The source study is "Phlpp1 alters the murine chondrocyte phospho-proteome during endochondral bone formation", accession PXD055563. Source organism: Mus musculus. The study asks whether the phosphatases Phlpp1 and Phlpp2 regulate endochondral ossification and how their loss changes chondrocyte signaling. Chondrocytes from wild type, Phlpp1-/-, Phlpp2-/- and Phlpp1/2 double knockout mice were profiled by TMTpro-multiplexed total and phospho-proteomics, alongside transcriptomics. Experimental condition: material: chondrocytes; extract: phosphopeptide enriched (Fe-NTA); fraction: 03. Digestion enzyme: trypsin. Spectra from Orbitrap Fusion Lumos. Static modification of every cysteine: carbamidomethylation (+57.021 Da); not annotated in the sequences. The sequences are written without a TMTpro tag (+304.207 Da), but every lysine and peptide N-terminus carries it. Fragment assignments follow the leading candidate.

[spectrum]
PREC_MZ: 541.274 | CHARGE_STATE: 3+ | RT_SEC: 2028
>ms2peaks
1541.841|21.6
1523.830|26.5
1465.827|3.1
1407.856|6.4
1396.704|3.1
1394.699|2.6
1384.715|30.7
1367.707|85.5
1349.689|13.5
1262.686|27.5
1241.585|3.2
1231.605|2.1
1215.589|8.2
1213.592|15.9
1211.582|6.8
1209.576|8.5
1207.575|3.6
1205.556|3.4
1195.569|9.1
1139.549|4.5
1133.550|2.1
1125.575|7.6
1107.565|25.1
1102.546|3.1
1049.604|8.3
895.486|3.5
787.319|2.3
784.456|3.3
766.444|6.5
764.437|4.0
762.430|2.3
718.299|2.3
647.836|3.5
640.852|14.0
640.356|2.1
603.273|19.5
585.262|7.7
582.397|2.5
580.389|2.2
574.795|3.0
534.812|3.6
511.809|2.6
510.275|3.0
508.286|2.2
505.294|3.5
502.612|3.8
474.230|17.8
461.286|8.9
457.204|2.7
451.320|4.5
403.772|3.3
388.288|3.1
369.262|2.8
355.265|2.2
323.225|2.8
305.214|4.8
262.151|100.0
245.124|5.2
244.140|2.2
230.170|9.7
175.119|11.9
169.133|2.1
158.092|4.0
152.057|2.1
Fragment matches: y1 175.119 | y2 262.151 | y4 474.230 | y5 603.273 | y6 718.299 | b1^2+ 369.262 | b3^2+ 510.275 | b4^2+ 574.795 | y1-17 158.092 | y2-18 244.140 | y2-17 245.124 | y4-17 457.204 | y5-18 585.262 | y7-98 787.319 | b2-98^2+ 403.772 | b3-98^2+ 461.286 | b6-98 1262.686 | cleaved tag 305.214
Assignment: KS(ph)DEPDSR
Est. probability: 99%
Elemental formula: C52[13C]14H111N14[15N]4O26P
Monoisotopic mass: 1620.8006 Da
Matched intensity: 37%
Cleavages seen: 6 of 7
From protein: [F-actin]-monooxygenase MICAL1 (Mical1, Q8VDP3)
Order not shown by the fragments: P5-D6